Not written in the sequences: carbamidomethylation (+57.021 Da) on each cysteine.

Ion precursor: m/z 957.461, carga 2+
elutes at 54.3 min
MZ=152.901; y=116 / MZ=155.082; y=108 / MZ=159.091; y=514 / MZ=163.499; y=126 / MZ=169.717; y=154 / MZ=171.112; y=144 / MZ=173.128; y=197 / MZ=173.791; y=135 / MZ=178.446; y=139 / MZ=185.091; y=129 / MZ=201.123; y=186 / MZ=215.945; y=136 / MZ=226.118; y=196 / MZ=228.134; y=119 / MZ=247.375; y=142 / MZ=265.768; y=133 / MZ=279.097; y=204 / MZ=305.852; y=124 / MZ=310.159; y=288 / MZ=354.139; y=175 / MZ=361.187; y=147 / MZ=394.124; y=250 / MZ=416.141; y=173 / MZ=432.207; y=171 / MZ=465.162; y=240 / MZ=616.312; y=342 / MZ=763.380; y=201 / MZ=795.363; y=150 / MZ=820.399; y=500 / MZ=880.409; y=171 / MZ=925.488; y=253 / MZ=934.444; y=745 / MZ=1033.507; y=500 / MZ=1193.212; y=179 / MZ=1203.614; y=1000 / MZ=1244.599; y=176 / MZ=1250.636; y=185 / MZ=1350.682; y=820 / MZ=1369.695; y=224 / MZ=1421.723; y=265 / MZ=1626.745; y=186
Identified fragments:
m/z 616.312: y3 +K(+226.08)DK
m/z 763.380: y4 +F
m/z 820.399: y5 +G
m/z 934.444: y6 +N
m/z 1033.507: y7 +V
m/z 1203.614: y9 +GL
m/z 1350.682: y10 +F
m/z 1421.723: y11 +A
m/z 171.112: internal GL
m/z 279.097: internal DY
m/z 394.124: internal DYD
m/z 465.162: internal DYDA
Putative IDs:
  VDYDAFGLVNGFK(+226.08)DK	0.60
  VDYDAFGLVNGFKDK(+226.08)	0.30
Localization is not certain.
Species: Drosophila melanogaster | Neutral mass: 1912.907 Da

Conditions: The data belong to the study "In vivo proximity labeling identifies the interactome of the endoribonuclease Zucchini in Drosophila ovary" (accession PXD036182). Species sampled: Drosophila melanogaster. Conditions of this sample: material: ovary; extract: streptavidin-enriched biotinylated peptides. Protease: trypsin. Instrument = Orbitrap Eclipse; fragmentation = HCD.